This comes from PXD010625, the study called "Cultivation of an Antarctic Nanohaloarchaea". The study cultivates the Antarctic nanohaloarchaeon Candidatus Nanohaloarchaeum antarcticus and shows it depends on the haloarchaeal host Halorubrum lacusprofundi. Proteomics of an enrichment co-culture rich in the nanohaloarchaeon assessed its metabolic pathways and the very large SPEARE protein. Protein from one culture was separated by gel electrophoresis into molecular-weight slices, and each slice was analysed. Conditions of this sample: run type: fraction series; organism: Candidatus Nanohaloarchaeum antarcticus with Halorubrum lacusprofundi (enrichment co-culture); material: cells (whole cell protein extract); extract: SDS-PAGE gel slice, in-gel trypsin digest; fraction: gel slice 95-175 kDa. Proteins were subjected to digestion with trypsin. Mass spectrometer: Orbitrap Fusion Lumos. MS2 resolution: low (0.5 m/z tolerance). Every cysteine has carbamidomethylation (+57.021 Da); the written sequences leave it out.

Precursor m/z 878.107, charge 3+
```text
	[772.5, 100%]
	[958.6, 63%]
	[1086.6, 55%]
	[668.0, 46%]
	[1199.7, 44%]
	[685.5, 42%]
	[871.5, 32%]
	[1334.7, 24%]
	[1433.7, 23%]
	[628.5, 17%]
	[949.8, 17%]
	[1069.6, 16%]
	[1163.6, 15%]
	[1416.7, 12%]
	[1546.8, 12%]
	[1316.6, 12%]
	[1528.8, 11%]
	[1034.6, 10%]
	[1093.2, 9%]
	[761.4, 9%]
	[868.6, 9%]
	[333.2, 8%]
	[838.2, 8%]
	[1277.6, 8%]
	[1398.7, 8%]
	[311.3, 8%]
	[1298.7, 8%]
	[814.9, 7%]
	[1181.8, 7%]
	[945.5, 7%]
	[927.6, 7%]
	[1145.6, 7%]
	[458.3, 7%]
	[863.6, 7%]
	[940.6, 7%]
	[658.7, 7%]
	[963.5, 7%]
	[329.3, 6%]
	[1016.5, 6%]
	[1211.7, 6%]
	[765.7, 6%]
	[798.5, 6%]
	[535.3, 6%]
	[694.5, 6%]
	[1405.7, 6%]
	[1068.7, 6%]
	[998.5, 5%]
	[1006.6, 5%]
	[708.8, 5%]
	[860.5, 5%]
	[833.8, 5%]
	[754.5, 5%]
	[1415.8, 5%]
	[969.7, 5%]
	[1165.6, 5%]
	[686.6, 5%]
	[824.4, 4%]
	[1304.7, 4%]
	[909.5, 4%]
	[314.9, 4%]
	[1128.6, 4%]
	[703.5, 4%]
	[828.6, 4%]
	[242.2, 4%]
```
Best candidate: [+42.0106]-SKAESTDTTAENGVIQSVSGPVVSAR [fair]; SK[+42.0106]AESTDTTAENGVIQSVSGPVVSAR [speculative]
The doubt is over which residue is modified.
Peak identities, assuming the first:
311.3: b3-H2O
329.3: b3
333.2: y3
458.3: b4
628.5: y6
668.0: b13²⁺
685.5: y7
686.6: y7 isotope
754.5: y8-H2O
761.4: b7
772.5: y8
838.2: b16²⁺
871.5: y9
927.6: y19-H2O²⁺
940.6: y10-H2O
945.5: b9-H2O
958.6: y10
963.5: b9
1006.6: a10
1016.5: b10-H2O
1034.6: b10
1068.7: y11-H2O
1069.6: y11-NH3
1086.6: y11
1145.6: b11-H2O
1163.6: b11
1181.8: y12-H2O
1199.7: y12
1277.6: b12
1298.7: y13
1316.6: b13-H2O
1334.7: b13
1415.8: b14-H2O
1416.7: b14-NH3
1433.7: b14
1528.8: b15-H2O
1546.8: b15